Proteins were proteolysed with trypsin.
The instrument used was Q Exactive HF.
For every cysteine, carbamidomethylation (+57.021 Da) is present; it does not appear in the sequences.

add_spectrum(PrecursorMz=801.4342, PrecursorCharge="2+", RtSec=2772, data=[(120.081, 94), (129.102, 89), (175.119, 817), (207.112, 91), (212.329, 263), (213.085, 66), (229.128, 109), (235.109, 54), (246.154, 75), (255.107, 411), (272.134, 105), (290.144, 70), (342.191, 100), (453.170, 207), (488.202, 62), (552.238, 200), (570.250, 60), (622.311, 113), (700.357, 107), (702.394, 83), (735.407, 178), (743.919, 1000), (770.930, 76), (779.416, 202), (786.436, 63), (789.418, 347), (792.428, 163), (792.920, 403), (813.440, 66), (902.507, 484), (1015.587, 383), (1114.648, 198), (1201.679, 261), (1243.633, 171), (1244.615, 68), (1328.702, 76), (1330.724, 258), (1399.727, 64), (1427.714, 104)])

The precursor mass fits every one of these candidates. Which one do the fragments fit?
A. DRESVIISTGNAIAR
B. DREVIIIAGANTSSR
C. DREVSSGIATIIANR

Candidate A. A count of matched b and y ions gives 16 for A, 5 for B and 6 for C.

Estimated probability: 99%
Marked peaks:
- y1, 175.12
- y2-NH3, 229.13
- y2, 246.15
- b2-NH3, 255.11
- b2, 272.13
- b4, 488.20
- b5-NH3, 570.25
- b12++, 622.31
- b6, 700.36
- y7, 702.39
- y14-NH3++, 735.41
- y14++, 743.92
- y8, 789.42
- p-H2O++, 792.43
- p-NH3++, 792.92
- b7, 813.44
- y9, 902.51
- y10, 1015.59
- y11, 1114.65
- y12, 1201.68
- b12, 1243.63
- y13, 1330.72
- b14, 1427.71